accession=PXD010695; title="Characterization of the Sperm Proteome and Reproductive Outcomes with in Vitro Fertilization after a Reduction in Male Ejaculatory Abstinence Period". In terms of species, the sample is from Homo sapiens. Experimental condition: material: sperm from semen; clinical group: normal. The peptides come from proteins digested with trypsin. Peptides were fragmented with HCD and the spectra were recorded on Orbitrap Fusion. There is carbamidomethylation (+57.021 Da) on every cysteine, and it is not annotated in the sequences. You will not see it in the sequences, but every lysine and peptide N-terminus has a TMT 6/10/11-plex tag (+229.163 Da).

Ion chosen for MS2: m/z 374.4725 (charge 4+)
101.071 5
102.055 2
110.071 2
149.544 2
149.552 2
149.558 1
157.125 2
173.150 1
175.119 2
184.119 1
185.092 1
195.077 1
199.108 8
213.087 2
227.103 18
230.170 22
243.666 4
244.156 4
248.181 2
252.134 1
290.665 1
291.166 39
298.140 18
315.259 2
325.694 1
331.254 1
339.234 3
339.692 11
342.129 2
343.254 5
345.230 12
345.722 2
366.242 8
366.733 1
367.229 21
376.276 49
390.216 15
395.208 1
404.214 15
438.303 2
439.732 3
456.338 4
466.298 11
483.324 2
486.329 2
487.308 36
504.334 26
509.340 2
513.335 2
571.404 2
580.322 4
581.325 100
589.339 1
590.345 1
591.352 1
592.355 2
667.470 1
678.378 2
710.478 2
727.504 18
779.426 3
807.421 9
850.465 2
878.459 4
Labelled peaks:
101.071 → imm Q
102.055 → imm E
110.071 → imm H
184.119 → b1 2+
185.092 → internal-DP-CO
199.108 → internal-PE-CO
213.087 → internal-DP
227.103 → internal-PE
230.170 → intact tag
244.156 → y2-NH3 2+
291.166 → b3 2+
298.140 → internal-PEA
339.234 → a1
339.692 → b4 2+
342.129 → internal-DPE
367.229 → b1
376.276 → y1
395.208 → b5-H2O 2+
404.214 → b5 2+
438.303 → a2
439.732 → b6 2+
466.298 → b2
487.308 → y2-NH3
504.334 → y2
581.325 → b3
678.378 → b4
779.426 → a5
807.421 → b5
850.465 → a6
878.459 → b6
Sequence: HVDPEALQK, 0.99
Modifications: only the fixed ones | Chemical formula: C61[13C]8H113N15[15N]2O19 | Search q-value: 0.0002 | From protein: Sperm microtubule inner protein 6 (SPMIP6, Q8NCR6) | Protein positions: 54-62 | Measured neutral mass: 1493.861 Da | Order taken from the database: none